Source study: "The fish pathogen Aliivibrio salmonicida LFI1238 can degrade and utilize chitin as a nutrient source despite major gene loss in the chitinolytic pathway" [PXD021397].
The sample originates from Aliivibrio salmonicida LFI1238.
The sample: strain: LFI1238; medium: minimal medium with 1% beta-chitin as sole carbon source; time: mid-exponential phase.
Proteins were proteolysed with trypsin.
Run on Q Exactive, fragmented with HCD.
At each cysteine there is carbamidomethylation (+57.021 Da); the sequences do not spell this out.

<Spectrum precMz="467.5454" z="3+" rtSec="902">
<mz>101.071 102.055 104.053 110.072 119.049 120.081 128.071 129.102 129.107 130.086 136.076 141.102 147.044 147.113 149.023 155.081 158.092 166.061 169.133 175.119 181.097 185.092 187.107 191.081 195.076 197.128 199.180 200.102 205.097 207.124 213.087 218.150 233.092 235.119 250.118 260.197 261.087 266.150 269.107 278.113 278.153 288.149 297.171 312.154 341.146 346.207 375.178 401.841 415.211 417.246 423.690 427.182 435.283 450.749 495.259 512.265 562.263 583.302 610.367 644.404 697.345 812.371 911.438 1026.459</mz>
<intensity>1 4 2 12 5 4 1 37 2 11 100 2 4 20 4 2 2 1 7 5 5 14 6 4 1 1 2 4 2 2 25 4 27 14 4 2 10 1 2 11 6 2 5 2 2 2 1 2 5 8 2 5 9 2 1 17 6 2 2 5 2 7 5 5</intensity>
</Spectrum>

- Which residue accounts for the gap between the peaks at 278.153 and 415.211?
  The spacing of 137.058 matches histidine (H), whose residue mass is 137.059.

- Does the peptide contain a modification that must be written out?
  No reportable modification.

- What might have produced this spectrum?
  YNPDVDNAPHMK
Est. probability: 99%

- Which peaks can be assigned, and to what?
  y1 = 147.113, y2 = 278.153, y3 = 415.211, y4 = 512.265, y5 = 583.302, y6 = 697.345, y7 = 812.371, y8 = 911.438, y9 = 1026.459, y10^2 = 562.263, y10^3 = 375.178, b2 = 278.113, y1-H2O = 129.102, y1-NH3 = 130.086, b2-NH3 = 261.087, a2 = 250.118, int. PD-CO = 185.092, int. PH-CO = 207.124, int. PD = 213.087, int. PH = 235.119, int. HM = 269.107, int. PDV = 312.154, int. PDVD = 427.182, immonium M = 104.053, immonium H = 110.072, immonium Y = 136.076